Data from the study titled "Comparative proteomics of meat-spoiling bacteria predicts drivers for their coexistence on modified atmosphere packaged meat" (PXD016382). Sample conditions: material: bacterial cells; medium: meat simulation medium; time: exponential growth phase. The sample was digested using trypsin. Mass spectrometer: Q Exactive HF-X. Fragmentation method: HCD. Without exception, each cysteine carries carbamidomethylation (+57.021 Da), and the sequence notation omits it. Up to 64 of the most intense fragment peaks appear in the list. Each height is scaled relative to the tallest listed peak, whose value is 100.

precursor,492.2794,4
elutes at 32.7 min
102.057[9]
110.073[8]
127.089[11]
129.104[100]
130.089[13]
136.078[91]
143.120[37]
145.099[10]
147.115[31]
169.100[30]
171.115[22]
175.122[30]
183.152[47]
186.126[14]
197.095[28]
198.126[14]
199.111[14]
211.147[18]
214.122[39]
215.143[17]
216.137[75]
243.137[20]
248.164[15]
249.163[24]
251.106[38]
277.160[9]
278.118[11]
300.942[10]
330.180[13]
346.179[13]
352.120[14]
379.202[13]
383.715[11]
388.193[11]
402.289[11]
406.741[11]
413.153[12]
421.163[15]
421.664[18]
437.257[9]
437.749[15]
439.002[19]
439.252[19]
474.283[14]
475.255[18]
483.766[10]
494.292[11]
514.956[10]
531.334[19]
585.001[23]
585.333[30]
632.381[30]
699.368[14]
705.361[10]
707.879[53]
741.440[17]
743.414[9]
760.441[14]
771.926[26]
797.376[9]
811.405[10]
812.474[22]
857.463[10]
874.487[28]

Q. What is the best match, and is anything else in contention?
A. VNPIKPSNELNQTEVKR
ID confidence: 0.99

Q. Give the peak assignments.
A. 102.057 [Imm-E] | 175.122 [y_1] | 186.126 [a_2] | 197.095 [b_2-NH3] | 214.122 [b_2] | 402.289 [y_3] | 437.749 [y_7++] | 439.002 [y_15++++] | 439.252 [y_15++++ isotope] | 494.292 [y_8++] | 514.956 [y_13+++] | 531.334 [y_4] | 585.001 [y_15+++] | 585.333 [y_15+++ isotope] | 632.381 [y_5] | 699.368 [y_12-NH3++] | 707.879 [y_12++] | 743.414 [y_6-NH3] | 760.441 [y_6] | 771.926 [y_13++] | 857.463 [y_7-NH3] | 874.487 [y_7]